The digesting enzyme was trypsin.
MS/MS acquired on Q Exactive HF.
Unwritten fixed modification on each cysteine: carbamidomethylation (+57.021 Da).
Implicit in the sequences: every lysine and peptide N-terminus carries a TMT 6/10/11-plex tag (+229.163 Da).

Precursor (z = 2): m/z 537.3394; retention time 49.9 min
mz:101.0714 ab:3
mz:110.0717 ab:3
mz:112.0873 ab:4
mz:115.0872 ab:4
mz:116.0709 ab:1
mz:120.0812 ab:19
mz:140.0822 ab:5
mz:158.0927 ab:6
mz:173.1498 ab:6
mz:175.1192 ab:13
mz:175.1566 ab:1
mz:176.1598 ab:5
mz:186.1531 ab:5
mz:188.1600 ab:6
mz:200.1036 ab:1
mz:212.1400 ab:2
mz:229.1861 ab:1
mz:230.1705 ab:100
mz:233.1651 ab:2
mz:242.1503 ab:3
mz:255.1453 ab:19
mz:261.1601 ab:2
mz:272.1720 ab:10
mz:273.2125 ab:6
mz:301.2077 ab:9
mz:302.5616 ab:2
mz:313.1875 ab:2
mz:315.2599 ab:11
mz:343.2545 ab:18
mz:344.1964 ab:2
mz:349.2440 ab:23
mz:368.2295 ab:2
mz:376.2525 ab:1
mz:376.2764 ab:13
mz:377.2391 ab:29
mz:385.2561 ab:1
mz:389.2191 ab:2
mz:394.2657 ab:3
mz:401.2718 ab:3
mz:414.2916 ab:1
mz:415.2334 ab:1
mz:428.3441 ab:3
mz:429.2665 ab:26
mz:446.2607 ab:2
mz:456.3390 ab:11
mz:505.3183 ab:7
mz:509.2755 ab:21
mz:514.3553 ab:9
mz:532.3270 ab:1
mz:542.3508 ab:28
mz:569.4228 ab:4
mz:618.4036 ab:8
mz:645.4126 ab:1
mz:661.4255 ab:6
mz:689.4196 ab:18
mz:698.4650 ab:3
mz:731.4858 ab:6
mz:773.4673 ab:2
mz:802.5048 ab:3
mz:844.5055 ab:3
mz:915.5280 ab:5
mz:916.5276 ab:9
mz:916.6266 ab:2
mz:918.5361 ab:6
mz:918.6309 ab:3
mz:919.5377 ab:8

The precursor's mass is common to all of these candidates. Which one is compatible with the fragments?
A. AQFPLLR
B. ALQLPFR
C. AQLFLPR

Final answer: C, AQLFLPR. Matched ions (b and y): 5 for A, 6 for B and 11 for C.

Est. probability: 0.99
Peak assignments: 230.1705 intact tag | 542.3508 b3 | 429.2665 b2 | 120.0812 Imm-F | 255.1453 y2-NH3 | 689.4196 b4 | 175.1192 y1 | 272.1720 y2 | 514.3553 a3 | 301.2077 b1 | 273.2125 a1 | 661.4255 a4 | 158.0927 y1-NH3 | 112.0873 Imm-R-NH3 | 401.2718 a2 | 101.0714 Imm-Q | 802.5048 b5 | 389.2191 int(QLF) | 368.2295 y3-NH3 | 773.4673 y6 | 532.3270 y4 | 645.4126 y5 | 385.2561 y3